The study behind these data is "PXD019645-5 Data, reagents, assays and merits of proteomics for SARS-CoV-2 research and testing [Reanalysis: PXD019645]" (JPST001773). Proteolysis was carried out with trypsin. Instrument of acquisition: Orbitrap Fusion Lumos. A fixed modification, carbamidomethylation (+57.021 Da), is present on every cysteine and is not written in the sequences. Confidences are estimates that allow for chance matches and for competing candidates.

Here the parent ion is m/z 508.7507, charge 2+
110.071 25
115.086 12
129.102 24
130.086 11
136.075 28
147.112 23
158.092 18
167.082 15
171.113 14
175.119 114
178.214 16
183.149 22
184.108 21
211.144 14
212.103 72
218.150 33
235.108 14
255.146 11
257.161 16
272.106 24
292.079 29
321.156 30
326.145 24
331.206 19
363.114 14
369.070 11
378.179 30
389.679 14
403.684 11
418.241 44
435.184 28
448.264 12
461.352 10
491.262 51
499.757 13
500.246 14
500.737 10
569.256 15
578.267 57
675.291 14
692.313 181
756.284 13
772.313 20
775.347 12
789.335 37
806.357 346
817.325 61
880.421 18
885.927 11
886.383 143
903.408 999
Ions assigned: 175.12 = y1 +R | 331.21 = y3 +GV | 418.24 = y4 +S | 578.27 = y5 +C | 692.31 = y6 +N | 806.36 = y7 +N | 403.68 = y7²⁺ | 903.41 = y8 +P | 211.14 = b2 +IP | 158.09 = y1-NH3 | 257.16 = y2-NH3 | 675.29 = y6-NH3 | 789.34 = y7-NH3 | 886.38 = y8-NH3 | 183.15 = a2 | 184.11 = internal-PN-CO | 212.10 = internal-PN | 326.15 = internal-PNN
Peptide: IPNNCSGVR (0.99)
Mods: only the fixed ones
Chemical formula: C40H69N15O14S
Calculated monoisotopic mass: 1015.4869 Da
Share of listed intensity explained: 76%
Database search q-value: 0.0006